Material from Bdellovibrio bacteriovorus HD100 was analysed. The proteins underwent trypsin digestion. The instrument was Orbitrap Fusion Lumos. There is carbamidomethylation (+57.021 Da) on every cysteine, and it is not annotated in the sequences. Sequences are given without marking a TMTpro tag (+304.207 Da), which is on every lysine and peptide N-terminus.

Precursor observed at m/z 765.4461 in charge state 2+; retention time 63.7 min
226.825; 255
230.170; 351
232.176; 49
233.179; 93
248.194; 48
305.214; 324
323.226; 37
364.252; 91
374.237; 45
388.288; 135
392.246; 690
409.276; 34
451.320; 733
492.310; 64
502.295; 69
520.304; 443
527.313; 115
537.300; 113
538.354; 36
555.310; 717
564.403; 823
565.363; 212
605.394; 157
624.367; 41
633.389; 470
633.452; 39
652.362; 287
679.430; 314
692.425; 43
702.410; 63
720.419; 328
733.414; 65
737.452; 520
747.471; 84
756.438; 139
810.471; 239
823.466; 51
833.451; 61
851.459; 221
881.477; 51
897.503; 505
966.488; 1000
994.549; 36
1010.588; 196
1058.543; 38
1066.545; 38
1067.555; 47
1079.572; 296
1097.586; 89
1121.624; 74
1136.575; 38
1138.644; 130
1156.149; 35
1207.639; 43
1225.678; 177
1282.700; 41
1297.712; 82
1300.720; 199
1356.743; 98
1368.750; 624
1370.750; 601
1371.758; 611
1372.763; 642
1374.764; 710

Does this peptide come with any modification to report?
No.

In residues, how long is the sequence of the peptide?
The peptide has 8 residues.

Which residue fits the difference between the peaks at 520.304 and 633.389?
Measured gap 113.085 versus residue mass 113.084: a match to leucine or isoleucine (L/I).

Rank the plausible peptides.
SQLSMDLK
Probability: 0.99

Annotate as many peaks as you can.
- 305.214: cleaved tag
- 364.252: a1
- 392.246: b1
- 451.320: y1
- 492.310: a2
- 502.295: b2-H2O
- 520.304: b2
- 564.403: y2
- 605.394: a3
- 633.389: b3
- 679.430: y3
- 692.425: a4
- 702.410: b4-H2O
- 720.419: b4
- 756.438: prec-H2O^2+
- 810.471: y4
- 823.466: a5
- 833.451: b5-H2O
- 851.459: b5
- 897.503: y5
- 966.488: b6
- 1010.588: y6
- 1079.572: b7
- 1121.624: y7-NH3
- 1138.644: y7

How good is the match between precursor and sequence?
The calculated m/z equals 765.4463; accordingly, the error equals -0.2 ppm.

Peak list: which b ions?
b1, b2, b3, b4, b5, b6 and b7.

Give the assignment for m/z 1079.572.
The ion b7 gives the peak at m/z 1079.572; it corresponds to the first 7 residues (SQLSMDL), charge 1+.

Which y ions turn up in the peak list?
y1, y2, y3, y4, y5, y6 and y7.